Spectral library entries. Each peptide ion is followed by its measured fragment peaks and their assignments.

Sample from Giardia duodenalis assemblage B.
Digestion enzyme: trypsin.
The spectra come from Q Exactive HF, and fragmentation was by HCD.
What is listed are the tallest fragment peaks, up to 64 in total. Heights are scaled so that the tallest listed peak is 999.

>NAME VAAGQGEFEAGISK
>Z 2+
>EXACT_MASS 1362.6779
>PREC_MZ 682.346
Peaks
101.071/293 <immonium Q>
102.055/122 <immonium E>
104.053/153
110.072/624
120.081/260 <immonium F>
129.066/193
129.102/717 <y1-H2O>
130.087/222 <y1-NH3>
131.118/183
133.043/207
136.076/587
143.081/155
143.118/441 <a2>
147.113/353 <y1>
157.133/158
158.092/169
159.076/120
159.091/147
171.113/841 <b2>
175.119/999
185.128/170
186.088/247
197.128/136
201.105/129
201.123/116
216.849/274
216.872/175
223.155/127
233.128/117
234.145/283 <y2>
240.134/189 <int(GIS-H2O)>
242.149/315 <b3>
257.124/157 <int(AGQ)>
258.145/147 <int(GIS)>
265.118/119
275.171/142
288.202/172
290.116/215
302.339/161
305.160/263
361.153/211
376.197/215 <y7 2+>
404.249/194 <y4>
475.288/249 <y5>
524.258/121 <y10-H2O 2+>
597.294/155 <y12 2+>
600.250/116
604.328/210 <y6>
617.805/136
638.307/501
664.322/173
665.302/315
673.339/137 <p-H2O 2+>
676.338/189
751.398/288 <y7>
880.437/139 <y8>
890.437/185
937.461/757 <y9>
971.399/224
1065.515/145 <y10>
1102.440/165
1105.529/277
1122.539/387 <y11>
1193.578/263 <y12>
END
Certainty: very strong, 99%